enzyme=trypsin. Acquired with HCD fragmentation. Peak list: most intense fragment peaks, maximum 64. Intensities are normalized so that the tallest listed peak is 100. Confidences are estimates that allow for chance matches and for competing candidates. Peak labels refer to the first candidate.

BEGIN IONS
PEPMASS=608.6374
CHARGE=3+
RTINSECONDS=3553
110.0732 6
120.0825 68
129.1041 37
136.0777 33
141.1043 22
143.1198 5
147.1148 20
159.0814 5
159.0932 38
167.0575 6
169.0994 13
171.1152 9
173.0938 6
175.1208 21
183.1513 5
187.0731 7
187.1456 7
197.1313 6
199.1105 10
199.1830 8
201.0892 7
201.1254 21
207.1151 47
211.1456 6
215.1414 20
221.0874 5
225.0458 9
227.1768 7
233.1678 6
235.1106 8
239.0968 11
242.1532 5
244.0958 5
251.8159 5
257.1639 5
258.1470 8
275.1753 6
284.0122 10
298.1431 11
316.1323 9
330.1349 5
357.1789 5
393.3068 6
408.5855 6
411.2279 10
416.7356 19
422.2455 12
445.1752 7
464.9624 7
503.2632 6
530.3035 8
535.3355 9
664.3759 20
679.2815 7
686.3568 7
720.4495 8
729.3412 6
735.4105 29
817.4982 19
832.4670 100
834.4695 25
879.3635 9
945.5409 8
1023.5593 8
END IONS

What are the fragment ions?
- 120.0825: imm. F
- 129.1041: y1-H2O
- 141.1043: PA-CO internal
- 147.1148: y1
- 159.0932: imm. W
- 169.0994: PA internal
- 173.0938: EA-CO internal
- 183.1513: LP-CO internal
- 201.0892: EA internal
- 207.1151: a2
- 211.1456: LP internal
- 235.1106: b2
- 257.1639: y2-H2O
- 258.1470: y2-NH3
- 275.1753: y2
- 298.1431: PAE internal
- 316.1323: WE internal
- 330.1349: EEA internal
- 411.2279: AELP internal
- 416.7356: y7++
- 422.2455: y3
- 445.1752: WEE internal
- 535.3355: y4
- 664.3759: y5
- 679.2815: b5
- 686.3568: PAELFQ internal
- 735.4105: y6
- 832.4670: y7
- 879.3635: b7

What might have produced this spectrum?
SFWEEAELPAELFQK
P(correct): 99%

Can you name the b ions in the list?
b2, b5 and b7.

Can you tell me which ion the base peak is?
The ion y7 accounts for m/z 832.4670: the last 7 residues (PAELFQK), charge 1+.

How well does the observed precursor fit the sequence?
The error is +6.9 ppm, given a calculated m/z of 608.6332.